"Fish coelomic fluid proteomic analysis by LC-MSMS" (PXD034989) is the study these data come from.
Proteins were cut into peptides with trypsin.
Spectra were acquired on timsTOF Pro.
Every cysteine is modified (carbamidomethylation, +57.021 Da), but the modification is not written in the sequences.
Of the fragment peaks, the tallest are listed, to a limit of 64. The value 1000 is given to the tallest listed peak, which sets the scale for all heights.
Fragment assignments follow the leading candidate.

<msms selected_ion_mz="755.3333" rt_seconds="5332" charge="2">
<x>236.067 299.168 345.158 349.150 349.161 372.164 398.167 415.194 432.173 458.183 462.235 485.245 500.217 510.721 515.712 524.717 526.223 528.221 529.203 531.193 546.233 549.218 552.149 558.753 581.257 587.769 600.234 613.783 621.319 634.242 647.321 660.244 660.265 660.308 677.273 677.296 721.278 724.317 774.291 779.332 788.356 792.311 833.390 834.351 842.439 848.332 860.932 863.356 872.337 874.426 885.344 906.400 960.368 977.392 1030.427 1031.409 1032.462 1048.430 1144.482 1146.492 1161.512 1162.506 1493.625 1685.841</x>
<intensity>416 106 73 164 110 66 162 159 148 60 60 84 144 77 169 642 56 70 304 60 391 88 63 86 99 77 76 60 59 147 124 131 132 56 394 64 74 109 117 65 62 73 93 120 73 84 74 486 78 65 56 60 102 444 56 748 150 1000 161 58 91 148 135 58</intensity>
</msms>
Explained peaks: b9 = 1048.430 | b9-NH3 = 1031.409 | b7 = 863.356 | b8 = 977.392 | y2 = 236.067 | b6 = 677.273 | b5 = 546.233 | b5-NH3 = 529.203 | y3 = 349.150 | b4-NH3 = 398.167 | b10-NH3 = 1144.482 | b4 = 415.194 | b6-NH3 = 660.244 | y6 = 647.321 | internal NAL = 299.168 | b8-NH3 = 960.368 | y7 = 833.390 | b10 = 1161.512 | internal WNAL = 485.245 | b5-H2O = 528.221 | internal WNA = 372.164 | y4 = 462.235 | b9-H2O = 1030.427
Interpretation: QQSAMMWNALLGC
Estimated confidence: very high, 99%
Molecular formula: C63H100N18O19S3; Error: -3.6 ppm; Explained intensity: 58%; Source protein: Di-N-acetylchitobiase (ctbs, A0A8D0DE92); Residues whose order the peaks leave open: Q1-A4, G12-C13